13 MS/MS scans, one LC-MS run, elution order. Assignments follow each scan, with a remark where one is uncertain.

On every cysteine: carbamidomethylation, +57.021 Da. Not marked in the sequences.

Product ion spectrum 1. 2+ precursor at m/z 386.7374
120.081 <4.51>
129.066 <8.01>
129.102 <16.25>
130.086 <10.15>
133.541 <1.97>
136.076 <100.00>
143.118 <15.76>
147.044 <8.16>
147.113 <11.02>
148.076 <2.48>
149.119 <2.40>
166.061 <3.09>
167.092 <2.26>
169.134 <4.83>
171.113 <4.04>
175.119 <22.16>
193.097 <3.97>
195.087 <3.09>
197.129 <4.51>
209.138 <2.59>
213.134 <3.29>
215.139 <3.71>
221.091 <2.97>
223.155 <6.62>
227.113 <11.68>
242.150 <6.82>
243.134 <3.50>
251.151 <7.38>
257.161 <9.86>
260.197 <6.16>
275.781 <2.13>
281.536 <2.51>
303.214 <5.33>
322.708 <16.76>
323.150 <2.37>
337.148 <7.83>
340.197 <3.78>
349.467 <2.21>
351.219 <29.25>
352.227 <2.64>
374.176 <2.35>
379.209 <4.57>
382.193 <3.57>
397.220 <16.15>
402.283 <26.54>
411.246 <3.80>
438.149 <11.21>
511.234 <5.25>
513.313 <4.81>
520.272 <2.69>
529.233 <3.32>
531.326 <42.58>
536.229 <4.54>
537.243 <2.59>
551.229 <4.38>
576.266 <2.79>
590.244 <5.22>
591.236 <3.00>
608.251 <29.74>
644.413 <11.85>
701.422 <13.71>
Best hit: AGLEVKR (confidence 0.99)
PTMs: none | Theoretical neutral mass: 771.4603 Da | Explained intensity: 32% | Organism: Escherichia coli
Ions assigned: b2 (129.07), y1 (175.12), b3 (242.15), y4-H2O 2+ (257.16), y2 (303.21), y5 2+ (322.71), y6 2+ (351.22), y3 (402.28), y4-H2O (513.31), y4 (531.33), y5 (644.41)

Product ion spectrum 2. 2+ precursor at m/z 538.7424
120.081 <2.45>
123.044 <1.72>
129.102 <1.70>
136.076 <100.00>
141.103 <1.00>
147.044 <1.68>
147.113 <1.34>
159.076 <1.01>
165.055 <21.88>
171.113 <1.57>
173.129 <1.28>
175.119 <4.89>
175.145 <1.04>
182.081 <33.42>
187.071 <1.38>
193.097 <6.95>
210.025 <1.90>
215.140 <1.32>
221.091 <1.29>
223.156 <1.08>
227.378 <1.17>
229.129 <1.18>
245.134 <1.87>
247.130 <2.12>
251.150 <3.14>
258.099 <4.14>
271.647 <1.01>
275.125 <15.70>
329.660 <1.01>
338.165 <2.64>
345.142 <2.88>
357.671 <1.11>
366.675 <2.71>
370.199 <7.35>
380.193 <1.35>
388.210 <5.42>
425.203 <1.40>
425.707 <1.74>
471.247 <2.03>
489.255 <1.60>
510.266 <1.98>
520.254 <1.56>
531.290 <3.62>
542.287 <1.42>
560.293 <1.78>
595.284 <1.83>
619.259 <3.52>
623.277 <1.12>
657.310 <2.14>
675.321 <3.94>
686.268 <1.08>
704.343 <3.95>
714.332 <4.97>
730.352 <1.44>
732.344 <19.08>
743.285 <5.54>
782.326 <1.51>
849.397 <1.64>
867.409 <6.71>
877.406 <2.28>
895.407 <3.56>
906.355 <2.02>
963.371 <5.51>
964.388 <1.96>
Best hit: HHITADGYY (confidence 0.99)
PTMs: none | Theoretical neutral mass: 1075.4723 Da | Explained intensity: 73% | Organism: Escherichia coli
Ions assigned: Y immonium (136.08), internal AD-CO (159.08), y1 (182.08), internal AD (187.07), internal GY-CO (193.10), internal IT (215.14), internal GY (221.09), internal HI-CO (223.16), b4 2+ (245.13), a2 (247.13), internal HI (251.15), b5-H2O 2+ (271.65), b2 (275.13), b6 2+ (338.17), y2 (345.14), b7-H2O 2+ (357.67), b7 2+ (366.68), b3-H2O (370.20), b3 (388.21), b4-H2O (471.25), b4 (489.26), b5-H2O (542.29), b5 (560.29), b6-H2O (657.31), b6 (675.32), a7 (704.34), b7-H2O (714.33), b7 (732.34), a8 (867.41), b8-H2O (877.41), b8 (895.41)

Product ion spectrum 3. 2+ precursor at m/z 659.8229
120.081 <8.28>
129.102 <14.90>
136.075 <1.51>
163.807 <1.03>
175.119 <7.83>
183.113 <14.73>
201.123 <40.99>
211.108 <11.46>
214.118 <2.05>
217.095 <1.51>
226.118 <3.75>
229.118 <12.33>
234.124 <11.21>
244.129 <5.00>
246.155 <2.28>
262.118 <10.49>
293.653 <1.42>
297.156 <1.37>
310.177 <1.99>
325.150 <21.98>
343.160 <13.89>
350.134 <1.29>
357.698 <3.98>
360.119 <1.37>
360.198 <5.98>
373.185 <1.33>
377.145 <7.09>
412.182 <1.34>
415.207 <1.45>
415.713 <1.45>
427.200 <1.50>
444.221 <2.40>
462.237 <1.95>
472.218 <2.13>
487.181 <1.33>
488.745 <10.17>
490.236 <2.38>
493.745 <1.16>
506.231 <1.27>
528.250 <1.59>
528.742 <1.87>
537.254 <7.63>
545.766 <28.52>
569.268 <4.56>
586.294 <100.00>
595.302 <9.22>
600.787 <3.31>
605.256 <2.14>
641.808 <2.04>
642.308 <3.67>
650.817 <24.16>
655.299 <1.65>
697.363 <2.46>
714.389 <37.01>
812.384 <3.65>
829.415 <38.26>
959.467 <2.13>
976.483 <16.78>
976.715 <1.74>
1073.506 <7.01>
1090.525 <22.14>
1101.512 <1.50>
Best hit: EVNFDKPENAR (confidence 0.99)
PTMs: none | Theoretical neutral mass: 1317.6313 Da | Explained intensity: 83% | Organism: Escherichia coli
Ions assigned: F immonium (120.08), y1 (175.12), a2 (201.12), b2-H2O (211.11), internal VN (214.12), b2 (229.12), internal NF-CO (234.12), internal DK (244.13), y2 (246.16), internal NF (262.12), y5 2+ (293.65), b3-H2O (325.15), b3 (343.16), y6 2+ (357.70), y3 (360.20), internal NFD (377.15), internal PENA (412.18), y7 2+ (415.21), y7 2+ M+1 (415.71), b4-H2O (472.22), y8 2+ (488.75), y9 2+ (545.77), y5-NH3 (569.27), y5 (586.29), y10 2+ (595.30), b5 (605.26), prec-H2O 2+ (650.82), y6-NH3 (697.36), y6 (714.39), y7 (829.42), y8 (976.48), y9 (1090.53)

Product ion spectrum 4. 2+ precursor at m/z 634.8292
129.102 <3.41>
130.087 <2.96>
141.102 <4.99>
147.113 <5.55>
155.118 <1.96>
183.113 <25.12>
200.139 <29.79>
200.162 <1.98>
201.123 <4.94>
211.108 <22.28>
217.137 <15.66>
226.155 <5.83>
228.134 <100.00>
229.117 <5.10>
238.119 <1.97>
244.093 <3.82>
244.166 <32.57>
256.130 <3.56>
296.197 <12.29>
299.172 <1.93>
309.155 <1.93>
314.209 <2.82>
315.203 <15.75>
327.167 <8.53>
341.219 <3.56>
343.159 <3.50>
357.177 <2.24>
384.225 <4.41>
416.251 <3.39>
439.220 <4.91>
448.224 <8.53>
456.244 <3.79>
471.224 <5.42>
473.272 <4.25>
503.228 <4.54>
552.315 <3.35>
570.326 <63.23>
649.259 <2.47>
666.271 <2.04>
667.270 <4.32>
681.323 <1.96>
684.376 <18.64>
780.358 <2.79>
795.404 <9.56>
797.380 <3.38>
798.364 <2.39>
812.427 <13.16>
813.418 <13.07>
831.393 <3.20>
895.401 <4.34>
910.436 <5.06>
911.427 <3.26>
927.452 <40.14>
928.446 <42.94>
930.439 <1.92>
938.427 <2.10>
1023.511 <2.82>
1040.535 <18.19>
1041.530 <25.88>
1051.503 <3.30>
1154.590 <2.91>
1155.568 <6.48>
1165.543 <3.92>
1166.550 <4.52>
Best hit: LNIDQ[+0.9840]NPGTAPK (confidence 0.80); alternatively LNIDQN[+0.9840]PGTAPK (confidence 0.20)
Organism: Escherichia coli
Ions assigned, taking the likeliest candidate: y1-H2O (129.10), y1-NH3 (130.09), y1 (147.11), a2 (200.14), internal ID-CO (201.12), b2-NH3 (211.11), y2-H2O (226.16), b2 (228.13), internal ID (229.12), internal PGT-H2O (238.12), internal Q[+0.9840]N (244.09), y2 (244.17), internal PGT (256.13), y3 (315.20), internal PGTA (327.17), b3 (341.22), internal NID (343.16), y4 (416.25), b4-NH3 (439.22), b4 (456.24), y5 (473.27), y6-H2O (552.32), y6 (570.33), b6-H2O (681.32), y7 (684.38), y8-H2O (795.40), y8 (813.42), y9-H2O (910.44), y9 (928.45), y10-H2O (1023.51), y10 (1041.53), y11 (1155.57)

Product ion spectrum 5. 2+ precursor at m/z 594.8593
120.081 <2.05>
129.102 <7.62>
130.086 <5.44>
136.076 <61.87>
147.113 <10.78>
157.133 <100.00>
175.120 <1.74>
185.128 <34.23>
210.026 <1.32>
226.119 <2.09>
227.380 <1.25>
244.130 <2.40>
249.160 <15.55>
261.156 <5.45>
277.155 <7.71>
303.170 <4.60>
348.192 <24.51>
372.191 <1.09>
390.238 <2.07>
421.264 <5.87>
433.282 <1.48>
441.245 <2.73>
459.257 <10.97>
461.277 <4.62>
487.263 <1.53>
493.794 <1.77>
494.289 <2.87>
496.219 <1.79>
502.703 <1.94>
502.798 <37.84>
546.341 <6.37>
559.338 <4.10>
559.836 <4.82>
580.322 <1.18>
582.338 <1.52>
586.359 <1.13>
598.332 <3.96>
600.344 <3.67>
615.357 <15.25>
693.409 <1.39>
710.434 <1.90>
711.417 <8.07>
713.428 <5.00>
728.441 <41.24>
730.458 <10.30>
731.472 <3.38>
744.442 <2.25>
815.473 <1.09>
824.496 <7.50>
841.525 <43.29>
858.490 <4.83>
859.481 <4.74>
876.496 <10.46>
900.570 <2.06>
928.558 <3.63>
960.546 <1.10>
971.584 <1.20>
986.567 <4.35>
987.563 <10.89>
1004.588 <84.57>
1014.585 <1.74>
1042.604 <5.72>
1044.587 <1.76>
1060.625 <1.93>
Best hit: AIYLLRPTNK (confidence 0.99)
PTMs: none | Theoretical neutral mass: 1187.7026 Da | Explained intensity: 90% | Organism: Escherichia coli
Ions assigned: y1-H2O (129.10), y1-NH3 (130.09), Y immonium (136.08), y1 (147.11), a2 (157.13), b2 (185.13), y2-NH3 (244.13), internal IY-CO (249.16), y2 (261.16), internal IY (277.16), b3 (348.19), internal IYL (390.24), y7 2+ (421.26), a4 (433.28), y4-H2O (441.25), y4 (459.26), b4 (461.28), y8-H2O 2+ (493.79), y8-NH3 2+ (494.29), y8 2+ (502.80), internal YLLR (546.34), y9 2+ (559.34), y9 2+ M+1 (559.84), y5-NH3 (598.33), y5 (615.36), y6-H2O (710.43), y6-NH3 (711.42), b6-NH3 (713.43), y6 (728.44), b6 (730.46), y7-NH3 (824.50), y7 (841.53), a8 (900.57), b8 (928.56), y8-NH3 (987.56), y8 (1004.59), b9 (1042.60)

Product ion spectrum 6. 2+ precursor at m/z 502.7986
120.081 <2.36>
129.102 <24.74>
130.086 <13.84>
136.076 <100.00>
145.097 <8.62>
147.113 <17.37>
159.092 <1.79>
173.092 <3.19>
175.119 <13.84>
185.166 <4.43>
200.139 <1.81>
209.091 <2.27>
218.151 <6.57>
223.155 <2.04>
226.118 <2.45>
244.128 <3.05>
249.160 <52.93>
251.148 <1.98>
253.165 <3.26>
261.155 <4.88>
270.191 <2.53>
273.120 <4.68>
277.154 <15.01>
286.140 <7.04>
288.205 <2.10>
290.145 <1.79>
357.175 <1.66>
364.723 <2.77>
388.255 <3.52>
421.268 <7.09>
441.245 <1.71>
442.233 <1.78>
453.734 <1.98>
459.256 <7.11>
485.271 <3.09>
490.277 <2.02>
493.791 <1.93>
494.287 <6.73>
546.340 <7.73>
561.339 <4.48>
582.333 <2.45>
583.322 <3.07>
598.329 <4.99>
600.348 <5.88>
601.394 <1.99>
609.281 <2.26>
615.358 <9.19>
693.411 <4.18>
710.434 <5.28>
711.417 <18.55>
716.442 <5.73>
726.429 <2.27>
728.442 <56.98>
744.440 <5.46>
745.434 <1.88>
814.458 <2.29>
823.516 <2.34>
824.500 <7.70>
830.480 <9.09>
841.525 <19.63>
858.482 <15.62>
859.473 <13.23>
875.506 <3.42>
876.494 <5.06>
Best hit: YLLRPTNK (confidence 0.99)
PTMs: none | Theoretical neutral mass: 1003.5815 Da | Explained intensity: 75% | Organism: Escherichia coli
Ions assigned: y1-H2O (129.10), y1-NH3 (130.09), Y immonium (136.08), y1 (147.11), y2-NH3 (244.13), a2 (249.16), y2 (261.16), internal LR (270.19), b2 (277.15), y6 2+ (364.72), y7 2+ (421.27), y4-H2O (441.25), y4-NH3 (442.23), y4 (459.26), prec-H2O 2+ (493.79), prec-NH3 2+ (494.29), b4 (546.34), y5-NH3 (598.33), y5 (615.36), y6-H2O (710.43), y6-NH3 (711.42), a6 (716.44), b6-H2O (726.43), y6 (728.44), b6 (744.44), y7-H2O (823.52), y7-NH3 (824.50), y7 (841.53), b7 (858.48)

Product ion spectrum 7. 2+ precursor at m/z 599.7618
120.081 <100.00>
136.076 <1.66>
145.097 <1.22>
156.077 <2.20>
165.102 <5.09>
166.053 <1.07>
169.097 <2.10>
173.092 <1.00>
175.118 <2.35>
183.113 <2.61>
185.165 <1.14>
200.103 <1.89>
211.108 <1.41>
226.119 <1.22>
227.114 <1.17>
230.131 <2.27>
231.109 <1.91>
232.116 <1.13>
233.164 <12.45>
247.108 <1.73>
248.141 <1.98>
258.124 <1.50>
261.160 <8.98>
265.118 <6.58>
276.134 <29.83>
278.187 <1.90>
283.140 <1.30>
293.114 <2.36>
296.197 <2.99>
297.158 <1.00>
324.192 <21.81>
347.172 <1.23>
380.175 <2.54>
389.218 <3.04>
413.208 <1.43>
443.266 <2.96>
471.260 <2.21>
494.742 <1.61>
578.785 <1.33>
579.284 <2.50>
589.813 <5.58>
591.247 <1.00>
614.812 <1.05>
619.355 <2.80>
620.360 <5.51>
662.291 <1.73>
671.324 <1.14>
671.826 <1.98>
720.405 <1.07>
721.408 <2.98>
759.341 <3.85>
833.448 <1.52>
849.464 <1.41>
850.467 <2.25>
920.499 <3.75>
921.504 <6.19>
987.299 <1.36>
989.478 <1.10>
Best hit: EYFPANYSAH (confidence 0.65)
Ions assigned: F immonium (120.08), Y immonium (136.08), y1 (156.08), internal PA (169.10), y2 (227.11), a2 (265.12), internal PAN (283.14), b2 (293.11), y7 2+ (380.18), y5 (591.25), y6 (662.29), y7 (759.34)

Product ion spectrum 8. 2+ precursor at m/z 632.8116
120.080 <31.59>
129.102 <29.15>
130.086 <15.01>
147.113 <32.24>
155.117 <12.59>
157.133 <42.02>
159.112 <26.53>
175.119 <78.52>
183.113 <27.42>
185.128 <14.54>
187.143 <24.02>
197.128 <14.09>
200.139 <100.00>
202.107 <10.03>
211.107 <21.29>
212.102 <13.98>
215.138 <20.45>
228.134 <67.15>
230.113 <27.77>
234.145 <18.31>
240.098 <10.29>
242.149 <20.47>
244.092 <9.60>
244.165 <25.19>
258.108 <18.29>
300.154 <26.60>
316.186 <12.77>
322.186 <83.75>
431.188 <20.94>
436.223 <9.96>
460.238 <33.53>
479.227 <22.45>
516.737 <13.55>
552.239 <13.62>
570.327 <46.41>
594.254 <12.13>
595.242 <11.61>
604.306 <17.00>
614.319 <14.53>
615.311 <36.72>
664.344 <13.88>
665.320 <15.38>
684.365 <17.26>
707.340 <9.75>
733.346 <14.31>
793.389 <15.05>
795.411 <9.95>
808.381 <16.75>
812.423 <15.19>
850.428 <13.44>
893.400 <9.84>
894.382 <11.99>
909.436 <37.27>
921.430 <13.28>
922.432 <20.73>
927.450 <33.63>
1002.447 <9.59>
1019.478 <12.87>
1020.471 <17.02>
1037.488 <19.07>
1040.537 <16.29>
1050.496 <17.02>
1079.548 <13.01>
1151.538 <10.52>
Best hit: LTQEQLDN[+0.9840]FR (confidence 0.95)
PTMs: deamidation on N8 | Theoretical neutral mass: 1263.6095 Da | Explained intensity: 24% | Organism: Escherichia coli
Ions assigned: F immonium (120.08), y1 (175.12), a2 (187.14), b2-H2O (197.13), b2 (215.14), y2 (322.19), y8-H2O 2+ (516.74), y4 (552.24), y5 (665.32), y6 (793.39), y7 (922.43), y8 (1050.50), y9 (1151.54)
Likely also present: NLQTTLDSMNK/2 at m/z 632.81, with y1 (147.11), b2 (228.13), y4 (479.23), y5 (594.25), y6 (707.34), y7 (808.38), y8 (909.44), y9 (1037.49)

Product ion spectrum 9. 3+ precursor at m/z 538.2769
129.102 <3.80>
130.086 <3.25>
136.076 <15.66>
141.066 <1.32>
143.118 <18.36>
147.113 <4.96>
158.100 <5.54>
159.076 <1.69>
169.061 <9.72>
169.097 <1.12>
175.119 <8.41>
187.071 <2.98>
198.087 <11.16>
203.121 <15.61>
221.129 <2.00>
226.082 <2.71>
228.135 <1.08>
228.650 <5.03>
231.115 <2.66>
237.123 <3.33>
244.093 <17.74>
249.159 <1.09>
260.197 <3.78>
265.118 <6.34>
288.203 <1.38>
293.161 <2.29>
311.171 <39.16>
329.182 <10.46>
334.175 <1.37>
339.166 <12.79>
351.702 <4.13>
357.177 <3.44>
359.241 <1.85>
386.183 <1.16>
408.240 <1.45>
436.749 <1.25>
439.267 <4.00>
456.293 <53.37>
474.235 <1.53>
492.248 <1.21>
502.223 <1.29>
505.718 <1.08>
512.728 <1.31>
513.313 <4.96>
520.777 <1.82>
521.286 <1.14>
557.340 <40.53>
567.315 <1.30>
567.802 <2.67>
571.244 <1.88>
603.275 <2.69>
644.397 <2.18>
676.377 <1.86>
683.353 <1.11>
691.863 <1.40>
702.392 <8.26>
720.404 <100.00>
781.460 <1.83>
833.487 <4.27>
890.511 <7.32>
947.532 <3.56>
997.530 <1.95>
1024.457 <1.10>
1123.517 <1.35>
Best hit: MVTFHTN[+0.9840]HGDIVIK (confidence 0.85)
PTMs: deamidation on N7 | Theoretical neutral mass: 1611.8079 Da | Explained intensity: 10% | Organism: Escherichia coli
Ions assigned: y1-H2O (129.10), y1-NH3 (130.09), y1 (147.11), a2 (203.12), b2 (231.12), y2 (260.20), y10 2+ (567.80), b10 2+ (571.24), y6 (644.40), y12-NH3 2+ (683.35), y12 2+ (691.86), y7 (781.46), y9 (997.53)

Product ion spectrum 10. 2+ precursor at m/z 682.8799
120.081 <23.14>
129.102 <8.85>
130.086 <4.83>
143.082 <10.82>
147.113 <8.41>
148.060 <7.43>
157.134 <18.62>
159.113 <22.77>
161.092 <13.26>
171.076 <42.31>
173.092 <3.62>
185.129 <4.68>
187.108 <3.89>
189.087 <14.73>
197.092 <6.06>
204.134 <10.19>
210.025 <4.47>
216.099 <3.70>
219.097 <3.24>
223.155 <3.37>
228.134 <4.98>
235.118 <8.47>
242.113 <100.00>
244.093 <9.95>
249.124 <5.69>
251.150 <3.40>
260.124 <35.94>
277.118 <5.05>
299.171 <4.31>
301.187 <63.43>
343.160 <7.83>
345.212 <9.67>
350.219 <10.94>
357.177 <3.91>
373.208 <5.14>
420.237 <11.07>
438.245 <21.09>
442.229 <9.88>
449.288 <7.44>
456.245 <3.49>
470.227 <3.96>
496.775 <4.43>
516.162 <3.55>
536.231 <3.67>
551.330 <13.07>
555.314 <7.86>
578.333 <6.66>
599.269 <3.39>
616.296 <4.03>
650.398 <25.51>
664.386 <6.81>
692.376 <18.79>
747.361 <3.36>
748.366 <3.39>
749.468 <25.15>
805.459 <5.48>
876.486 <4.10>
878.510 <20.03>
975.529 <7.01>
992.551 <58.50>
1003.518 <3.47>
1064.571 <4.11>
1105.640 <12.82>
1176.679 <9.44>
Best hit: STAINEVVLHPGK (confidence 0.99)
PTMs: none | Theoretical neutral mass: 1363.7460 Da | Explained intensity: 81% | Organism: Escherichia coli
Ions assigned: y1-H2O (129.10), y1-NH3 (130.09), y1 (147.11), internal AI-CO (157.13), a2 (161.09), b2-H2O (171.08), internal TA (173.09), internal AI (185.13), y2-NH3 (187.11), b2 (189.09), y2 (204.13), internal NE-CO (216.10), internal LH-CO (223.16), internal IN (228.13), internal HP (235.12), b3-H2O (242.11), internal NE (244.09), internal LH (251.15), b3 (260.12), internal AIN (299.17), y3 (301.19), internal NEV (343.16), a4 (345.21), internal VLH (350.22), internal INE (357.18), b4 (373.21), y4-H2O (420.24), y4 (438.25), internal NEVV (442.23), internal VVLH (449.29), internal INEV (456.25), b5-NH3 (470.23), y9 2+ (496.78), y5 (551.33), b6-NH3 (599.27), b6 (616.30), y6 (650.40), y7 (749.47), y8 (878.51), y9-NH3 (975.53), y9 (992.55), b10 (1064.57), y10 (1105.64), y11 (1176.68)

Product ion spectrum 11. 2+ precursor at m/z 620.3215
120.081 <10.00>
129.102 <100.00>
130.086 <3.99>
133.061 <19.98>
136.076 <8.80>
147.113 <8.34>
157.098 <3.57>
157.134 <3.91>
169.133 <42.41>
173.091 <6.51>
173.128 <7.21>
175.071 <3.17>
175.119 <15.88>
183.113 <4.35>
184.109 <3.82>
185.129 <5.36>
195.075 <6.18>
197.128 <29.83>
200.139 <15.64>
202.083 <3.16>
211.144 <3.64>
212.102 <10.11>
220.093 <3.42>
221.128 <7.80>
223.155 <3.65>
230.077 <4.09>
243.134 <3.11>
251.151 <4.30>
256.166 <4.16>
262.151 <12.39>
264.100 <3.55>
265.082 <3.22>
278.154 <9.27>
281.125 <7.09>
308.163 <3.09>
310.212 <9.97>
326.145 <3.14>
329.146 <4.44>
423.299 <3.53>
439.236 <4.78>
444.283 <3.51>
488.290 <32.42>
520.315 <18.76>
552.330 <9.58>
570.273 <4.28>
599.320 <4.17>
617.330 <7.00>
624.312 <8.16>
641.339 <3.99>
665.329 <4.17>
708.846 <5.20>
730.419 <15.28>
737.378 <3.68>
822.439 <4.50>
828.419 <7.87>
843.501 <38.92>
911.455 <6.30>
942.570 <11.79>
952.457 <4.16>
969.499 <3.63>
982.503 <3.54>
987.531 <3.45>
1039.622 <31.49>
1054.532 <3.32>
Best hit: NPSISTHLLGSN (confidence 0.35)
Ions assigned: y1 (133.06), a2 (184.11), b2-NH3 (195.08), y2-H2O (202.08), b2 (212.10), y2 (220.09), b3-H2O (281.13), y8 (828.42)

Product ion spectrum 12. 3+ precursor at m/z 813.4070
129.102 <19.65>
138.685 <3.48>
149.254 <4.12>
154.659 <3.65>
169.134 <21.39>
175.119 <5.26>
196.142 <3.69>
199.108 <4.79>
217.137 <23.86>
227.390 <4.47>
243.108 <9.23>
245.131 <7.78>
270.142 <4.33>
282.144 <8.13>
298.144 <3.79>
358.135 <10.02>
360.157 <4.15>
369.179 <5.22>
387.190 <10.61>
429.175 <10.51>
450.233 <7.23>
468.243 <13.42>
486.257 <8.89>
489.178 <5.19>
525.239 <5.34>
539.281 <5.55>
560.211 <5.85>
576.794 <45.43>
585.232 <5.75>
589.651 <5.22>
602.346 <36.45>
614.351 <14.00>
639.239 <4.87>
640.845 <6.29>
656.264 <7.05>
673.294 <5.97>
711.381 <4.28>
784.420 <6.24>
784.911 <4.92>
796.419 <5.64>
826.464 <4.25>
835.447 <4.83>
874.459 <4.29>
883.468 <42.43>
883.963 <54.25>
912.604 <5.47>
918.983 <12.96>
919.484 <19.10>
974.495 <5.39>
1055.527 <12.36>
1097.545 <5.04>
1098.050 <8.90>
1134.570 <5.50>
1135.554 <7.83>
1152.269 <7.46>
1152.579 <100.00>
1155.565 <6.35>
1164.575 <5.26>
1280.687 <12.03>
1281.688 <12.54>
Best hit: LMDNQAPTTSVKPPSGPN[+0.9840]GAWLR (confidence 0.85)
PTMs: deamidation on N18 | Theoretical neutral mass: 2437.2060 Da | Explained intensity: 77% | Organism: Escherichia coli
Ions assigned: y1 (175.12), internal PT (199.11), a2 (217.14), internal NQ (243.11), b2 (245.13), internal APT (270.14), internal PPS (282.14), internal DNQ (358.14), b3 (360.16), internal PTTS (387.19), internal DNQA (429.18), internal PTTSV (486.26), internal MDNQ (489.18), y11 2+ (576.79), b5-NH3 (585.23), y5 (602.35), internal PTTSVK (614.35), y12 2+ (640.85), b6-NH3 (656.26), b6 (673.29), y15 2+ (784.42), y17-H2O 2+ (874.46), y17 2+ (883.47), y17 2+ M+1 (883.96), y18 2+ (918.98), y18 2+ M+1 (919.48), y19-NH3 2+ (974.50), y10 (1055.53), y21 2+ (1097.55), y21 2+ M+1 (1098.05), y11-H2O (1134.57), y11-NH3 (1135.55), y11 (1152.58), y12 (1280.69), y12 M+1 (1281.69)

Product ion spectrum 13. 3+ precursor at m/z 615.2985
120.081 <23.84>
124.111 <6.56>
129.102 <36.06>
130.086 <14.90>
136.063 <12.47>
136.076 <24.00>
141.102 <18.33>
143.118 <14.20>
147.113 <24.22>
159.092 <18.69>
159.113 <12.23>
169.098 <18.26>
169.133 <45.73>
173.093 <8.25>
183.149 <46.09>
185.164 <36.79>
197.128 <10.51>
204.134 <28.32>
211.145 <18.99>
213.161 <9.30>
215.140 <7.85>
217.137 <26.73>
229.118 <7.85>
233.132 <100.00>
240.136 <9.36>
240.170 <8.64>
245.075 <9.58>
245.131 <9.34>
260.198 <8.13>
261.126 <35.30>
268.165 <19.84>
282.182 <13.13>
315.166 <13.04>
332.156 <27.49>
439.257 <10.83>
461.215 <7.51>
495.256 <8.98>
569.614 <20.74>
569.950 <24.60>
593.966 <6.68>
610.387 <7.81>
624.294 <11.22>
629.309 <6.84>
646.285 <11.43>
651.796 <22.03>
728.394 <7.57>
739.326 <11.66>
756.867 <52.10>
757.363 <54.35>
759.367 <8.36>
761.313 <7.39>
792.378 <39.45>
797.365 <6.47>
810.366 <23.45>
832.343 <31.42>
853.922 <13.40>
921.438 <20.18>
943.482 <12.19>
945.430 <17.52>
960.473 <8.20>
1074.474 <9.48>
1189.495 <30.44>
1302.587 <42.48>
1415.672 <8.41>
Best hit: M[+15.9949]IAPILDEIADEYQGK with a sodium ion in place of a proton (+21.982 Da); the site is not settled (confidence 0.90)
Organism: Escherichia coli
Ions assigned: y1-H2O (129.10), y1-NH3 (130.09), Y immonium (136.08), internal AP-CO (141.10), y1 (147.11), internal AP (169.10), internal PI-CO (183.15), b2-CH4SO (197.13), y2 (204.13), internal PI (211.15), internal LD (229.12), a2 (233.13), b2 (261.13), b3-CH4SO (268.17), internal IAP (282.18), y3-NH3 (315.17), internal PILD (439.26), y4 (495.26), prec-CH4SO 3+ (593.97), y5 (646.29), y11 2+ (651.80), y13 2+ (756.87), y13 2+ M+1 (757.36), y6 (761.31), y14 2+ (792.38), y7 (832.34), y8 (945.43), y9 (1074.47), y10 (1189.50), y11 (1302.59), y12 (1415.67)

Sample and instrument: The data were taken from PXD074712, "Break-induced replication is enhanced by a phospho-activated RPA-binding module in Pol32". Organisms in this study: Escherichia coli and Saccharomyces cerevisiae. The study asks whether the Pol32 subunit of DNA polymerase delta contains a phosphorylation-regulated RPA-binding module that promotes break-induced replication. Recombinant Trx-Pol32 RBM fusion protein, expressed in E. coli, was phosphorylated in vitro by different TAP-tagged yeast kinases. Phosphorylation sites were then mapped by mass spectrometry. Sample conditions: material: recombinant Trx-Pol32 RBM (aa 248-264) fusion protein expressed in E. coli; treatment: in vitro kinase reaction with TAP-tagged Cdc7. The proteins were cleaved with trypsin. The measurements used Orbitrap Exploris 480 as the mass spectrometer and HCD for fragmentation.